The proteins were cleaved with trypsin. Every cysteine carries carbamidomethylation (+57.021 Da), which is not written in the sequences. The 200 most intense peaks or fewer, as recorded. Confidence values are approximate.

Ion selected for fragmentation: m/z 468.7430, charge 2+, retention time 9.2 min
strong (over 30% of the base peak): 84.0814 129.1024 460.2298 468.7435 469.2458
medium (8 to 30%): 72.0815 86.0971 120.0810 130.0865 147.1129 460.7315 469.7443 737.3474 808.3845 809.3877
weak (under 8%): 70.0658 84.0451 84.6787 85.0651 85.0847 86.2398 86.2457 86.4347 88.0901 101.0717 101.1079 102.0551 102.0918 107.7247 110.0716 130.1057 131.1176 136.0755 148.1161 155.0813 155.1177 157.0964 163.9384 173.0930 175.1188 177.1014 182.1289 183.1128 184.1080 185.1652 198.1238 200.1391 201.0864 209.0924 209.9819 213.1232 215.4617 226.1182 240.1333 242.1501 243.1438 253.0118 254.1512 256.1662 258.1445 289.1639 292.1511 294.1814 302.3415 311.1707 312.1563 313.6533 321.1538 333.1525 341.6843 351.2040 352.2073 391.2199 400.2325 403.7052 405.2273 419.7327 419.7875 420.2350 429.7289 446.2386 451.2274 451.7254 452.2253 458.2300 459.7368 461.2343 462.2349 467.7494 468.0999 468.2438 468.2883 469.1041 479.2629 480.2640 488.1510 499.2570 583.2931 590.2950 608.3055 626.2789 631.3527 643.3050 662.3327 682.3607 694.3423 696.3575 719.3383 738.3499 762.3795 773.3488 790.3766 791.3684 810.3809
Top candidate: KAEEQGFK (prob. 99%)
Modifications: none
Chemical formula: C41H65N11O14
Intensity explained: 82%
Bond coverage: 7 of 7
Precursor neutral mass: 935.471 Da
Labelled peaks: 147.1129 y1; 294.1814 y2; 351.2040 y3; 479.2629 y4; 240.1333 y4++; 608.3055 y5; 737.3474 y6; 808.3845 y7; 200.1391 b2; 458.2300 b4; 643.3050 b6; 790.3766 b7; 129.1024 y1-H2O; 130.0865 y1-NH3; 590.2950 y5-H2O; 719.3383 y6-H2O; 182.1289 b2-H2O; 183.1128 b2-NH3; 311.1707 b3-H2O; 312.1563 b3-NH3; 626.2789 b6-NH3; 773.3488 b7-NH3; 101.1079 a1; 762.3795 a7; 459.7368 p-H2O++; 460.2298 p-NH3++; 468.7435 p++; 173.0930 int AE-CO; 201.0864 int AE; 84.0451 Imm-E-H2O; 84.0814 Imm-K-NH3; 101.0717 Imm-Q; 102.0551 Imm-E; 120.0810 Imm-F; 85.0847 Imm-K-NH3 M+1; 130.1057 y1-H2O M+1; 148.1161 y1 M+1; 352.2073 y3 M+1; 460.7315 p-NH3++ M+1; 461.2343 p-NH3++ M+2; 469.2458 p++ M+1; 469.7443 p++ M+2; 480.2640 y4 M+1; 738.3499 y6 M+1; 809.3877 y7 M+1